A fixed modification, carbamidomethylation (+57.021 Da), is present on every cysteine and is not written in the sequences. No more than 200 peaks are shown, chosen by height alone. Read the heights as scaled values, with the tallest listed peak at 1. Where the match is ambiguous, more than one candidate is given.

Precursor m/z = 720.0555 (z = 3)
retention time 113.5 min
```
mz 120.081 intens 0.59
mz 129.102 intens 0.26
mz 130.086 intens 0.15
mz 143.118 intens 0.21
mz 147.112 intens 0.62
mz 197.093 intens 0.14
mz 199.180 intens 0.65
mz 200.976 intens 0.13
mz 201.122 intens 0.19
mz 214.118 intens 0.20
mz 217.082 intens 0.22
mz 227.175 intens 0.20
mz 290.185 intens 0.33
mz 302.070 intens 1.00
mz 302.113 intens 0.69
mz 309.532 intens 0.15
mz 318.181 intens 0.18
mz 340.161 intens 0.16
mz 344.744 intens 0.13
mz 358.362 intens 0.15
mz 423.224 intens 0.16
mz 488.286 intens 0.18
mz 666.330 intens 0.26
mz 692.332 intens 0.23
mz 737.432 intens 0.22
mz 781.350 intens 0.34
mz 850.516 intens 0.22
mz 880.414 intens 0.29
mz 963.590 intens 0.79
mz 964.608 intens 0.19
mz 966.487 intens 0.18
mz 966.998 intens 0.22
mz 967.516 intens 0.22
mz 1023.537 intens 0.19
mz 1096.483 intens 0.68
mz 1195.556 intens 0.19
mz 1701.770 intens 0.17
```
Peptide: LLAGRPELLVSEVDGWFEK 0.99
Chemical formula: C100H156N24O29
Theoretical neutral mass: 2157.1470 Da
Share of listed intensity explained: 54%
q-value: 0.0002
Peak identities:
| m/z | ion |
|---|---|
| 963.590 | b(9) |
| 1096.483 | y(9) |
| 199.180 | a(2) |
| 147.112 | y(1) |
| 120.081 | imm F |
| 781.350 | y(6) |
| 880.414 | y(7) |
| 666.330 | y(5) |
| 129.102 | y(1)-H2O |
| 737.432 | b(7) |
| 850.516 | b(8) |
| 217.082 | internal SE |
| 227.175 | b(2) |
| 1195.556 | y(10) |
| 966.487 | y(17)²⁺ |
| 423.224 | y(3) |
| 130.086 | y(1)-NH3 |

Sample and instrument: Species: Arabidopsis thaliana. Sample conditions: strain: Columbia-0; genotype: wild type. Peptides were produced with trypsin as the protease. Instrument = Q Exactive HF; fragmentation = HCD.